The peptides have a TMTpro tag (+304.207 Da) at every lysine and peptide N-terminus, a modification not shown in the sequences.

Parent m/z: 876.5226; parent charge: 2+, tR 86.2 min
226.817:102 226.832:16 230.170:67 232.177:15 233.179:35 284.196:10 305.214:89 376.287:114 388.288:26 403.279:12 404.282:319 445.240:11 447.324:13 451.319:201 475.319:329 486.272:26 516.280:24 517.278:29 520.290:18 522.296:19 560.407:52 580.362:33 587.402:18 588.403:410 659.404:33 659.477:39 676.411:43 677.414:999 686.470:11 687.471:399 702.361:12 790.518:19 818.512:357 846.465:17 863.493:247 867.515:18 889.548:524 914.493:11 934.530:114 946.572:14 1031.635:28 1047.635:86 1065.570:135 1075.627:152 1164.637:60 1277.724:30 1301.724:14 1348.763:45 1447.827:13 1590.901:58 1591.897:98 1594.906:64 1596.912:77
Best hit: VALVMAWPEK
Assignment confidence: 99%
Modified residues: only the fixed ones; Bond coverage: 9 of 9; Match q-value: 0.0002; Precursor neutral mass: 1751.031 Da; Residues the ladder does not order: none
Assignments:
| m/z | ion |
|---|---|
| 451.32 | y1+ |
| 580.36 | y2+ |
| 677.41 | y3+ |
| 863.49 | y4+ |
| 934.53 | y5+ |
| 1065.57 | y6+ |
| 1164.64 | y7+ |
| 1277.72 | y8+ |
| 1348.76 | y9+ |
| 404.28 | b1+ |
| 475.32 | b2+ |
| 588.40 | b3+ |
| 687.47 | b4+ |
| 818.51 | b5+ |
| 889.55 | b6+ |
| 1075.63 | b7+ |
| 1301.72 | b9+ |
| 659.40 | y3-H2O+ |
| 846.47 | y4-NH3+ |
| 376.29 | a1+ |
| 447.32 | a2+ |
| 560.41 | a3+ |
| 659.48 | a4+ |
| 790.52 | a5+ |
| 1047.64 | a7+ |
| 867.52 | precursor-H2O++ |
| 284.20 | ALV internal |
| 305.21 | whole tag |

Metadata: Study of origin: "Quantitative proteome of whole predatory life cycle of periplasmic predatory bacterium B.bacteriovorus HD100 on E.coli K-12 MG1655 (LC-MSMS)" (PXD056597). The sample comes from Bdellovibrio bacteriovorus HD100. Sample details: strain: HD100 and K-12 MG1655; material: cell pellet; genotype: wild type; medium: Ca/HEPES buffer. The digesting enzyme was trypsin. Instrument of acquisition: Orbitrap Fusion Lumos.